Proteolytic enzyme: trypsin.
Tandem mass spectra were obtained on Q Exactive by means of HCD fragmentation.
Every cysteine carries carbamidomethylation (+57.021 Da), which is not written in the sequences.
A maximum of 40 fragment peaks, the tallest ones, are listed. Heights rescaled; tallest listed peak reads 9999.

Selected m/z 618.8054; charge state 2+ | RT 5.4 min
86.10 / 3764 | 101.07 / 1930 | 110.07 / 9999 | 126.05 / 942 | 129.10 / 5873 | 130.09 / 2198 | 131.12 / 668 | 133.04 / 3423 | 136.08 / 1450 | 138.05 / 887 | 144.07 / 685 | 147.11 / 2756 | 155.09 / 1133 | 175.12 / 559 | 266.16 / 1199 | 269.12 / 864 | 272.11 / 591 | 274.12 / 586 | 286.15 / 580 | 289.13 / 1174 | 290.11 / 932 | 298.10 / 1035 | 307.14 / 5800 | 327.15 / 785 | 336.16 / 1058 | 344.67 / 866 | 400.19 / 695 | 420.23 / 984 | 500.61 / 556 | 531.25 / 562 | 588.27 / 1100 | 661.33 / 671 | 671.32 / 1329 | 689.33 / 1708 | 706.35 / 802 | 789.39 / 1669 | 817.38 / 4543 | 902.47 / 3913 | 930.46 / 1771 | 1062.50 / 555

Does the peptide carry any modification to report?
No reportable modification.

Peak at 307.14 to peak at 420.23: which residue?
For a gap of 113.09, the match is leucine or isoleucine (L/I), with residue mass 113.08.

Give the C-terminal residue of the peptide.
Lysine (K).

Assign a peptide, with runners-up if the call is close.
- ERGSTGTQLCK, probability 99%

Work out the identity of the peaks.
129.10,y1-H2O+
307.14,y2+
817.38,b8+
902.47,a9+
86.10,L/I immonium
133.04,C(cam) immonium
147.11,y1+
130.09,y1-NH3+
101.07,Q immonium
930.46,b9+
689.33,b7+
789.39,y7-H2O+
671.32,b7-H2O+
289.13,y2-H2O+
588.27,b6+
336.16,b7-H2O++
420.23,y3+
290.11,y2-NH3+
344.67,y6-H2O++
269.12,b2-NH3+
706.35,y6+
400.19,b8-H2O++
274.12,internal LC
286.15,b2+
531.25,b5+

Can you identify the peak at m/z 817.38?
m/z 817.38 corresponds to b8+, i.e. the first 8 residues (ERGSTGTQ), charge 1+.

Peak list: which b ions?
b2, b5, b6, b7, b8 and b9.